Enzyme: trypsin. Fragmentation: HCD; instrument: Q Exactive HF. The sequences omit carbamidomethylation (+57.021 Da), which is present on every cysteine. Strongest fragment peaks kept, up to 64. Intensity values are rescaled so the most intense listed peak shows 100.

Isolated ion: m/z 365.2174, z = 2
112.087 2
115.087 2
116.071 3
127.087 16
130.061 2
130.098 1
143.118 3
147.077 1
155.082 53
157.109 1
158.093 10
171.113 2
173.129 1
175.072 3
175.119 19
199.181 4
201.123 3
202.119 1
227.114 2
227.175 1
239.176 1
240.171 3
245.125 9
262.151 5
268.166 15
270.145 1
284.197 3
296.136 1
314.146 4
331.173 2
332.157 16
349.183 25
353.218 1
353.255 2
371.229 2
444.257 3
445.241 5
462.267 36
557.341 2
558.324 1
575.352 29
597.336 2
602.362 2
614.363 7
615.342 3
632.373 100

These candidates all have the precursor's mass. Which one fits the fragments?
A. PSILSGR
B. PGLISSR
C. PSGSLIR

Selected: B, PGLISSR. Looking at matched b and y ions, we get 2 for A, 8 for B and 2 for C.

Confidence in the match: high
Peak annotations:
112.087 → imm R-NH3
127.087 → a2
143.118 → internal-GL-CO
147.077 → internal-SS-CO
155.082 → b2
157.109 → y1-H2O
158.093 → y1-NH3
171.113 → internal-GL
173.129 → internal-IS-CO
175.072 → internal-SS
175.119 → y1
199.181 → internal-LI-CO
201.123 → internal-IS
227.175 → internal-LI
240.171 → a3
245.125 → y2-NH3
262.151 → y2
268.166 → b3
284.197 → internal-GLI
331.173 → y3-H2O
332.157 → y3-NH3
349.183 → y3
371.229 → internal-GLIS
444.257 → y4-H2O
445.241 → y4-NH3
462.267 → y4
557.341 → y5-H2O
558.324 → y5-NH3
575.352 → y5
614.363 → y6-H2O
615.342 → y6-NH3
632.373 → y6